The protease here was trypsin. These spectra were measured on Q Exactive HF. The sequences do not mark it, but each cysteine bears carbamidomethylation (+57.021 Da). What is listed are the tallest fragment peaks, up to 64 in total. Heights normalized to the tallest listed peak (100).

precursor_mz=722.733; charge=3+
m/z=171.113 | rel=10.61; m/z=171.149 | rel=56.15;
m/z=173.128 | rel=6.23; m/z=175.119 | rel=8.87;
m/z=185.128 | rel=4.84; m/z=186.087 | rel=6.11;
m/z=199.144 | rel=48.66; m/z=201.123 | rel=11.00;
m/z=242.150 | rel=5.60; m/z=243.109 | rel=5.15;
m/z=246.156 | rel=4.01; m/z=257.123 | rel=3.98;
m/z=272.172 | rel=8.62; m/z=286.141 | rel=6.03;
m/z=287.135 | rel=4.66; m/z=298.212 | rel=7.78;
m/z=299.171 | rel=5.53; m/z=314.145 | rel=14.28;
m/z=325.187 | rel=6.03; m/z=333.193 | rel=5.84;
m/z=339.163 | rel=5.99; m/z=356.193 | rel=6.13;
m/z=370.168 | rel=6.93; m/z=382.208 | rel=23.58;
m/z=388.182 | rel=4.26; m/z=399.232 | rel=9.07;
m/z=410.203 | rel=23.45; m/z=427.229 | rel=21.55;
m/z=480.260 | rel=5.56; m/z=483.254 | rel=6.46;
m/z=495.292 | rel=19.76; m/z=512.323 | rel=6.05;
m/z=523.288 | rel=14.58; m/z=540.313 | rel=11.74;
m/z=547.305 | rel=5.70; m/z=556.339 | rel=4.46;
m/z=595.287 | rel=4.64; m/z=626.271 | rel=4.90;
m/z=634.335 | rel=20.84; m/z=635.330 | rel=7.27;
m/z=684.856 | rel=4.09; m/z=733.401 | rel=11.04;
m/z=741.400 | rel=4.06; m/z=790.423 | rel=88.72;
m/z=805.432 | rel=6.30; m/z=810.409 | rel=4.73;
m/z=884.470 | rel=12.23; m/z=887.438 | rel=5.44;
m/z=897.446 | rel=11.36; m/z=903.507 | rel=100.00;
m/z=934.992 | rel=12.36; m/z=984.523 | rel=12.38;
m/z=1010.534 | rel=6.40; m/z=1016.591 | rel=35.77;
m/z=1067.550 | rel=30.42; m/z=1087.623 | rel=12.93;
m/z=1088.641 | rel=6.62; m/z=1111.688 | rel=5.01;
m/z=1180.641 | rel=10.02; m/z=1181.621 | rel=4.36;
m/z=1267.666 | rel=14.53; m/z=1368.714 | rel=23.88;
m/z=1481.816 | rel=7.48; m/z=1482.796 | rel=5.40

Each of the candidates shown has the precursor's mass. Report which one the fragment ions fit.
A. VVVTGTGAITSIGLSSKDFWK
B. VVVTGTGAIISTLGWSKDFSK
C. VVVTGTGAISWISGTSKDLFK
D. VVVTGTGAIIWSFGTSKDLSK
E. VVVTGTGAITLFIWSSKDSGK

(A)
Matched b and y ions by option: 20 for A, 14 for B, 11 for C, 11 for D and 13 for E.

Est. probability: 99%
What each peak is: {"171.149": "a2", "199.144": "b2", "287.135": "internal GTGA", "298.212": "b3", "333.193": "y2", "480.260": "y3", "595.287": "y4", "634.335": "y11²⁺", "684.856": "y12²⁺", "741.400": "y13²⁺", "805.432": "y15²⁺", "810.409": "y6", "884.470": "y17²⁺", "897.446": "y7", "934.992": "y18²⁺", "984.523": "y19²⁺", "1010.534": "y8", "1067.550": "y9", "1180.641": "y10", "1267.666": "y11", "1368.714": "y12", "1481.816": "y13"}
Likely co-fragmented peptide: LGANAILGVSMAVAR, charge 2, m/z 721.91; its peaks: b2 171.113, y1 175.119, b3 242.150, y2 246.156, b4 356.193, b5 427.229, b6 540.313, y5 547.305, y7 733.401, y8 790.423, y9 903.507, y10 1016.591, y11 1087.623